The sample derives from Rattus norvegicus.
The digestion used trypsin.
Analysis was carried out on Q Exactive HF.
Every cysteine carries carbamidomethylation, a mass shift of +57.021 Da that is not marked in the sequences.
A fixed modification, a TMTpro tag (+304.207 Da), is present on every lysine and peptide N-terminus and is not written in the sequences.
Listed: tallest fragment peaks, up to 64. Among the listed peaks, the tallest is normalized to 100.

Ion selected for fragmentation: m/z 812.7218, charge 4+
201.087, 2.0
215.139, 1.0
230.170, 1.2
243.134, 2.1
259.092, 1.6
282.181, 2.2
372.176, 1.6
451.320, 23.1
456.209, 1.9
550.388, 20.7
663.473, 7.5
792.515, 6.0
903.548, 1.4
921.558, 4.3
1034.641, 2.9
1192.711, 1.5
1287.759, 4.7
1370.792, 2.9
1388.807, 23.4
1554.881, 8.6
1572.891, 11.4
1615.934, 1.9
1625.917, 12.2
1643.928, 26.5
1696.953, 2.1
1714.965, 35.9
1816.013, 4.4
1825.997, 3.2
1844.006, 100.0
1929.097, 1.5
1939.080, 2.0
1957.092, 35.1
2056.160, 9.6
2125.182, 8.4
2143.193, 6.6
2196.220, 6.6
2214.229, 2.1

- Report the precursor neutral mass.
  3246.858 Da, the result of (m/z minus 1.00728) times 4.

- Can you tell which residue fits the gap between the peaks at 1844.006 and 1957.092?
  The gap amounts to 113.086; the matching residue is leucine or isoleucine (L/I) at residue mass 113.084.

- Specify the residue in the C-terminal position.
  It is lysine (K).

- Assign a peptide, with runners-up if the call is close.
  LLVRPTSSETPSAAELVSAIEELVK
Confidence: 99%
Runners-up: none found

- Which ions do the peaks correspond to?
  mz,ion
201.09,internal AE
215.14,internal EL-28
243.13,internal EL
259.09,internal EE
372.18,internal IEE
451.32,y_1
456.21,internal PSAAE
550.39,y_2
663.47,y_3
792.52,y_4
903.55,y_5-18
921.56,y_5
1034.64,y_6
1192.71,y_8
1287.76,b_9
1370.79,b_10-18
1388.81,b_10
1554.88,b_12-18
1572.89,b_12
1615.93,a_13
1625.92,b_13-18
1643.93,b_13
1696.95,b_14-18
1714.97,b_14
1816.01,a_15
1826.00,b_15-18
1844.01,b_15
1929.10,a_16
1939.08,b_16-18
1957.09,b_16
2056.16,b_17
2125.18,b_18-18
2143.19,b_18
2196.22,b_19-18
2214.23,b_19

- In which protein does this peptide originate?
  Triple functional domain protein (Trio, F1M0Z1), residues 1894 to 1918.